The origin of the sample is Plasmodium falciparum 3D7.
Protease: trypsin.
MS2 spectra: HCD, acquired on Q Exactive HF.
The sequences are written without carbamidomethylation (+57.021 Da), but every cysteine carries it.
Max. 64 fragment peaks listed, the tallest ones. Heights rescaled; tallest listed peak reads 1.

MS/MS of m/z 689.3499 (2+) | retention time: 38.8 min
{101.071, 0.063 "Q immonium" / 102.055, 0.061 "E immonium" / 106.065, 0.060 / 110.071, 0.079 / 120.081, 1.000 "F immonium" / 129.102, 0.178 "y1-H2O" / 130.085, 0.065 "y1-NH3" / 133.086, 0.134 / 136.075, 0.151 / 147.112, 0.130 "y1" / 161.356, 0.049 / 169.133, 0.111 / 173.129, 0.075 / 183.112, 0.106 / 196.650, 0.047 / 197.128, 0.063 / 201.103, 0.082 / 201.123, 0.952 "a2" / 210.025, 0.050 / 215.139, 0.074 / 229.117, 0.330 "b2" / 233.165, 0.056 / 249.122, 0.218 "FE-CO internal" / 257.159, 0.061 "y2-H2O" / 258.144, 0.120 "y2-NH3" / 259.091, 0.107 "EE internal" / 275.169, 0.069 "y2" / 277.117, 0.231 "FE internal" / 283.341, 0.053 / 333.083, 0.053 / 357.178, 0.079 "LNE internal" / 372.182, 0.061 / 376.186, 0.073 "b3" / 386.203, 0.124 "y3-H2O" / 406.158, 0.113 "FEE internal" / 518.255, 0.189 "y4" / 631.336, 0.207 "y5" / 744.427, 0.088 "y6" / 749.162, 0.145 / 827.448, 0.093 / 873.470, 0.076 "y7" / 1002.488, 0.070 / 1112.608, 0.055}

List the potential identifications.
DLFEEILNEQK
Confidence in the match: 99%
Close rivals: none in contention

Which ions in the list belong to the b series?
b2 and b3.

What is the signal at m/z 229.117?
Assignment for m/z 229.117: b2, i.e. the first 2 residues (DL), charge 1+.